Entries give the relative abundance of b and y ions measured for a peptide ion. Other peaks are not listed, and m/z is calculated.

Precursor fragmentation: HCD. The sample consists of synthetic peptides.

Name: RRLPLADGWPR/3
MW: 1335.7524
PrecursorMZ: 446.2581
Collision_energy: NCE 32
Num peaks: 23
157.108 13 b2 2+
175.119 15 y1
213.650 4 b3 2+
262.177 2 b4 2+
272.172 25 y2
313.210 3 b2
318.719 8 b5 2+
354.237 9 b6 2+
411.751 81 b7 2+
440.262 32 b8 2+
456.240 5 y8 2+
458.251 7 y3
515.273 100 y4
533.301 35 b9 2+
581.828 5 b10 2+
590.833 18 y10 2+
630.299 46 y5
701.337 54 y6
814.421 9 y7
822.494 1 b7
879.516 5 b8
911.473 14 y8
1024.557 4 y9

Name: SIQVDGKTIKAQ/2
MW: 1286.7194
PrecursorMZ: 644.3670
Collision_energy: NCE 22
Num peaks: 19
147.076 45 y1
201.123 18 b2
218.114 34 y2
329.182 42 b3
346.208 26 y3
428.250 23 b4
535.814 18 b10 2+
543.277 13 b5
544.309 100 y10 2+
560.340 15 y5
571.332 72 b11 2+
728.394 9 b7
745.457 35 y7
860.484 47 y8
942.525 22 b9
959.552 48 y9
1070.620 40 b10
1087.611 14 y10
1141.658 17 b11

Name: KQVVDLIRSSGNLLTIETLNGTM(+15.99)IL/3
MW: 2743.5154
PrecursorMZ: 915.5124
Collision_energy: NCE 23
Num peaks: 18
132.102 12 y1
245.186 50 y2
392.221 25 y3
649.365 12 b12 2+
664.333 25 y6
705.907 75 b13 2+
762.449 88 b14 2+
777.417 62 y7
812.973 75 b15 2+
869.515 75 b16 2+
934.036 88 b17 2+
984.560 50 b18 2+
1007.508 25 y9
1041.102 62 b19 2+
1098.123 50 b20 2+
1126.634 25 b21 2+
1177.158 38 b22 2+
1250.676 100 b23 2+